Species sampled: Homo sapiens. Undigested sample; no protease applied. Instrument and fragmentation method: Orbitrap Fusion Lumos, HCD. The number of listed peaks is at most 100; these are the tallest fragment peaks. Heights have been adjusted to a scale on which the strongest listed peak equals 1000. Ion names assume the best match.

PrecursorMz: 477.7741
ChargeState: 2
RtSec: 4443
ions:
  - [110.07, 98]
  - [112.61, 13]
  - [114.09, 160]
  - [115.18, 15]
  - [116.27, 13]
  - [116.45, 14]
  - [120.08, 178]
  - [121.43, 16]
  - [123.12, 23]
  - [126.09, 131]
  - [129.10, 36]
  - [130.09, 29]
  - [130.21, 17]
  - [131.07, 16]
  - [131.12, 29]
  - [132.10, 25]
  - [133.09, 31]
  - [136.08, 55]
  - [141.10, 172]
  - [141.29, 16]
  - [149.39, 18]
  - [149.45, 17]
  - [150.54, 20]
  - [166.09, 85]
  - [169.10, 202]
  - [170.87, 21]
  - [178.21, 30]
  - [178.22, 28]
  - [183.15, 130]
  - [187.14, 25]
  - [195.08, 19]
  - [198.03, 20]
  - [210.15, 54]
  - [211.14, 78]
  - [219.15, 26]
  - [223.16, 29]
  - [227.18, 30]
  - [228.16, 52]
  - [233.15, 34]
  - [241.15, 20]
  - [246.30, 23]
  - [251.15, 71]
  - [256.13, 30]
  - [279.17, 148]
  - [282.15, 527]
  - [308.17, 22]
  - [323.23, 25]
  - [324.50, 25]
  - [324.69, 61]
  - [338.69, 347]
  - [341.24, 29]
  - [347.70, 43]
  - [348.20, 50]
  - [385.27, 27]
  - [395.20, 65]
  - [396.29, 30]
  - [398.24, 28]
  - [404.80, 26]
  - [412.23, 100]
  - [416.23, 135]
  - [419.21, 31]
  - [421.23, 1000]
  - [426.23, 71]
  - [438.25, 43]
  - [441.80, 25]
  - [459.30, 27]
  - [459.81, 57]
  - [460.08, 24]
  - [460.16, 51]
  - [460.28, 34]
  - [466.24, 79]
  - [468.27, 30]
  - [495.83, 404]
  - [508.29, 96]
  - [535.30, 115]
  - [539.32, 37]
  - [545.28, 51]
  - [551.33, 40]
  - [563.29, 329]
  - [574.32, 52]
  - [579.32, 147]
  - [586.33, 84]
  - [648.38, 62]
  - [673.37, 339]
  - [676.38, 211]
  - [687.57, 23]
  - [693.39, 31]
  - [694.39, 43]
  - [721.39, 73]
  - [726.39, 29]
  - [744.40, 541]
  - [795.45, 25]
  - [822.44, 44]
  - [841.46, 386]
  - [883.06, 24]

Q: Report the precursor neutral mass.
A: 953.534 Da, calculated as (m/z − 1.00728) × 2.

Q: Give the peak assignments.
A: 166.09 y1 +F | 279.17 y2 +L | 416.23 y3 +H | 586.33 y5 +GL | 673.37 y6 +S | 744.40 y7 +A | 841.46 y8 +P | 421.23 y8++ | 211.14 b2 +IP | 426.23 b5 +ASG | 539.32 b6 +L | 676.38 b7 +H | 338.69 b7++ | 726.39 y7-H2O | 412.23 y8-H2O++ | 183.15 a2 | 398.24 a5 | 648.38 a7 | 141.10 internal-PA-CO | 169.10 internal-PA | 223.16 internal-LH-CO | 251.15 internal-LH | 256.13 internal-PAS | 308.17 internal-GLH | 395.20 internal-SGLH | 563.29 internal-PASGLH | 110.07 imm(H) | 120.08 imm(F)

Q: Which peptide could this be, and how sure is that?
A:
1. IPASGLHLF 0.99